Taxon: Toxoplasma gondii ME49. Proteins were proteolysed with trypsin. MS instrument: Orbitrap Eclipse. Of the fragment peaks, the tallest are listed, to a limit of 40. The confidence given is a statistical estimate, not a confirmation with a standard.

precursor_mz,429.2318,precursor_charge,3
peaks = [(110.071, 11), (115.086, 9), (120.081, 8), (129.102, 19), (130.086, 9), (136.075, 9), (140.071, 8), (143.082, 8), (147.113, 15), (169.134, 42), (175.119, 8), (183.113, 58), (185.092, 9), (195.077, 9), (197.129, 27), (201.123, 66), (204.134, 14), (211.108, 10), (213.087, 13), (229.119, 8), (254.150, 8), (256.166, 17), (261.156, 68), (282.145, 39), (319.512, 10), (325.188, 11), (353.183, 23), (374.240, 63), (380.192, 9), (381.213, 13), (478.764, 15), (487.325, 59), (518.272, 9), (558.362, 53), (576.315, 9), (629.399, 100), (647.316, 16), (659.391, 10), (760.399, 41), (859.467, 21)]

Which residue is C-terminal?
The residue is lysine (K).

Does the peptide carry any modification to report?
No reportable modification.

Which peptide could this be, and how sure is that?
* ETVPVIEHYAK	very strong, 99%

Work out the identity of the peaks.
m/z 201.12: y(2)-NH3
m/z 760.40: y(6)
m/z 859.47: y(7)
m/z 129.10: y(1)-H2O
m/z 647.32: y(5)
m/z 478.76: y(8)++
m/z 147.11: y(1)
m/z 381.21: y(3)
m/z 213.09: b(2)-H2O
m/z 110.07: imm H
m/z 319.51: y(8)+++
m/z 518.27: y(4)
m/z 136.08: imm Y
m/z 576.32: internal PVIEH
m/z 130.09: y(1)-NH3
m/z 380.19: internal IEH
Further peaks fit a co-eluting peptide: EVAALLGGK/2 at m/z 429.26, with y(2) 204.13, b(2) 229.12, y(3) 261.16, y(4) 374.24, y(5) 487.33, y(6) 558.36, y(7) 629.40